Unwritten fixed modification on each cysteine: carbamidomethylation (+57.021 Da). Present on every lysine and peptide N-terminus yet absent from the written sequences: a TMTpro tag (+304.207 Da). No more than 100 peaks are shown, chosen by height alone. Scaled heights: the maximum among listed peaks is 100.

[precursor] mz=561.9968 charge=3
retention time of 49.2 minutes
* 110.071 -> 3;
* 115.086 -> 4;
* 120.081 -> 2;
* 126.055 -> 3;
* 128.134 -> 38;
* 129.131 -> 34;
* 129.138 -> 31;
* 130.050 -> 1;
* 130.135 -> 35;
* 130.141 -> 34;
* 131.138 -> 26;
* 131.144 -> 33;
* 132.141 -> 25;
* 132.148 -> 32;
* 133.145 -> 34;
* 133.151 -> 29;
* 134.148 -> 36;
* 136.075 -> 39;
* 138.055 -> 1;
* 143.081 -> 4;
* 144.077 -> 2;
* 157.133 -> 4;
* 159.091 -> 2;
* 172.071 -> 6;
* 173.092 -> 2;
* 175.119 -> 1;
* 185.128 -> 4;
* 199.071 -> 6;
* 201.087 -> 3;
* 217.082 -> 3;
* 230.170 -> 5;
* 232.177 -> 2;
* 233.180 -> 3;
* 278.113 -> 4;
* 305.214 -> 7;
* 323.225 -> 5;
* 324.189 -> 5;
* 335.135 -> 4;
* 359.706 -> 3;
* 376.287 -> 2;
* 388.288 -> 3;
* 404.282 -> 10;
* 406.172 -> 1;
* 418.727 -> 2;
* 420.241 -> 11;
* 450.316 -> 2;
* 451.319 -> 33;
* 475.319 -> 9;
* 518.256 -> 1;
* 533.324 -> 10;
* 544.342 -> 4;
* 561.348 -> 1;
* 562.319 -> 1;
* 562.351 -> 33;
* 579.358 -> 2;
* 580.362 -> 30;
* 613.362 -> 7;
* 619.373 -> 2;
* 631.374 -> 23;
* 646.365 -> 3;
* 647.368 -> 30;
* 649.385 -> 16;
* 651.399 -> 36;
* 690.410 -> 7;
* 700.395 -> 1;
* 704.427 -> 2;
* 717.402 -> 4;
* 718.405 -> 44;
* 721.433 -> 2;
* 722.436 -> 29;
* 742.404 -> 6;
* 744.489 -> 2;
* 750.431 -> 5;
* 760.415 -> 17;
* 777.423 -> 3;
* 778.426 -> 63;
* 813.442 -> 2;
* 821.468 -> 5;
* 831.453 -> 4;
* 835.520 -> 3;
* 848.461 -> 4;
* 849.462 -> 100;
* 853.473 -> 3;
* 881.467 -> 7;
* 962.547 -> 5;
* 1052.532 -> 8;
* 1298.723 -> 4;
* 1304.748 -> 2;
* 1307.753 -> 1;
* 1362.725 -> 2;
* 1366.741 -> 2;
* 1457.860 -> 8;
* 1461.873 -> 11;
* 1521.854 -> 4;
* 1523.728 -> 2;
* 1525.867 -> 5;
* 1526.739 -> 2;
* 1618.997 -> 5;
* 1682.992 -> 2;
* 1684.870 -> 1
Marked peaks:
451.319  y1
580.362  y2
651.399  y3
722.436  y4
835.520  y5
404.282  b1
475.319  b2
649.385  b4
778.426  b5
849.462  b6
962.547  b7
562.351  y2-H2O
704.427  y4-H2O
544.342  b3-H2O
631.374  b4-H2O
760.415  b5-H2O
831.453  b6-H2O
376.287  a1
750.431  a5
821.468  a6
115.086  internal-AA-CO
143.081  internal-AA
157.133  internal-AI-CO
173.092  internal-EA-CO
185.128  internal-AI
199.071  internal-SE-H2O
201.087  internal-EA
217.082  internal-SE
305.214  whole tag
128.134  reporter ion
129.131  reporter ion
129.138  reporter ion
130.135  reporter ion
130.141  reporter ion
131.138  reporter ion
131.144  reporter ion
132.141  reporter ion
132.148  reporter ion
133.145  reporter ion
133.151  reporter ion
134.148  reporter ion
Candidates:
#1 VASSEAIAAEK (prob. 99%)
Modified residues: only the fixed ones
Elemental formula: C61[13C]14H128N14[15N]4O24
Error: -0.8 ppm
Protein match: Rab11 family-interacting protein 5 (Rab11fip5, A0A0G2K1W1)
Location: 440-450
Protein's organism: Rattus norvegicus
Observed mass: 1682.969 Da
Peptide ends: one end was not made by the enzyme
Order not shown by the fragments: none

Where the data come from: The specimen is from Rattus norvegicus. Conditions of this sample: material: hippocampus; time: aged (70 weeks old at start); tmt mix: ethanol gavage and water gavage rats; fraction: 22. Protein cleavage by trypsin. MS instrument: Q Exactive HF.